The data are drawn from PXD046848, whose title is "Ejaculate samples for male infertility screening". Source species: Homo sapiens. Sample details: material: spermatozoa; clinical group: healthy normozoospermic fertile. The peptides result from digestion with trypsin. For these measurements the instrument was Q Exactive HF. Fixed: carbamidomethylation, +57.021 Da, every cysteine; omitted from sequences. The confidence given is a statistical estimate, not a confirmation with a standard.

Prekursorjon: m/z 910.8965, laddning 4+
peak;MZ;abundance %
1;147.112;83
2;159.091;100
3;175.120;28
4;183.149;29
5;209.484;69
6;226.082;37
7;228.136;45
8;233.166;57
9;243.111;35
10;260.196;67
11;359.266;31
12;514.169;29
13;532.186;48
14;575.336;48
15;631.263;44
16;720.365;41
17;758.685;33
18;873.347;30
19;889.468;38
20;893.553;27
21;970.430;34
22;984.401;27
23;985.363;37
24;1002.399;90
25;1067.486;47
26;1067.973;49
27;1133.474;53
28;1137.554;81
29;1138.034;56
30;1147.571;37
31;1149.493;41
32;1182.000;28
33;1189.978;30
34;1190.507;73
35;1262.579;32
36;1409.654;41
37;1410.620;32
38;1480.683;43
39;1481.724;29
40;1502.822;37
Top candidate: TGDEEVNQEFINMNESDAHAFDEEWQSEVLK (0.99)
Calculated monoisotopic mass: 3639.5584 Da
Precursor mass error: -0.4 ppm
Cleavages seen: 15 of 30
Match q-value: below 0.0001
Protein: Myeloid leukemia factor 1 (MLF1, P58340)
Residues: 175-205
Taxon: Homo sapiens
Neutral mass: 3639.557 Da
Order not shown by the fragments: T1-E5, N7-Q8, F10-I11, N12-M13, N14-H19, W25-Q26, S27-E28
Ion assignments: 147.112 -> y1 | 159.091 -> immonium W | 260.196 -> y2 | 359.266 -> y3 | 514.169 -> b5-H2O | 532.186 -> b5 | 575.336 -> y5 | 631.263 -> b6 | 873.347 -> b8 | 889.468 -> y7 | 984.401 -> b9-H2O | 985.363 -> b9-NH3 | 1002.399 -> b9 | 1067.486 -> y18++ | 1147.571 -> y9 | 1189.978 -> b21++ | 1262.579 -> b11 | 1409.654 -> y11 | 1480.683 -> y12